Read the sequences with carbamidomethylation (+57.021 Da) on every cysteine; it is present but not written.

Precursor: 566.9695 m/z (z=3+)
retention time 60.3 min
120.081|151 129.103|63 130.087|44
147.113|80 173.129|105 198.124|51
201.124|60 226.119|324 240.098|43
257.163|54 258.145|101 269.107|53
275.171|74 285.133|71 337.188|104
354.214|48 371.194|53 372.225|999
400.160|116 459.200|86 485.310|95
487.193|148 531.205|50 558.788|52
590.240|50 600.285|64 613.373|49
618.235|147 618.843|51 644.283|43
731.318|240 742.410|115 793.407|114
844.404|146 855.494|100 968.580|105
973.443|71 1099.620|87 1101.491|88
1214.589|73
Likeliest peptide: LSDFHMLLEQIPQK
Estimated confidence: 99%
Modified residues: none
Chemical formula: C77H123N19O22S
Monoisotopic mass: 1697.8811 Da
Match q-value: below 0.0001
Residues whose order the peaks leave open: D3-F4
Fragment matches:
| m/z | ion |
|---|---|
| 120.081 | Imm-F |
| 129.103 | y(1)-H2O |
| 130.087 | y(1)-NH3 |
| 147.113 | y(1) |
| 173.129 | a(2) |
| 198.124 | internal PQ-CO |
| 201.124 | b(2) |
| 226.119 | internal PQ |
| 257.163 | y(2)-H2O |
| 258.145 | y(2)-NH3 |
| 269.107 | internal HM |
| 275.171 | y(2) |
| 285.133 | internal FH |
| 354.214 | y(3)-H2O |
| 371.194 | internal LEQ |
| 372.225 | y(3) |
| 400.160 | internal DFH |
| 485.310 | y(4) |
| 487.193 | internal SDFH |
| 531.205 | internal DFHM |
| 613.373 | y(5) |
| 618.843 | y(10)²⁺ |
| 731.318 | b(6) |
| 742.410 | y(6) |
| 793.407 | y(13)²⁺ |
| 844.404 | b(7) |
| 855.494 | y(7) |
| 968.580 | y(8) |
| 1099.620 | y(9) |
| 1214.589 | b(10) |

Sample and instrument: Protease for the digest: trypsin. Ion dissociation was performed by HCD.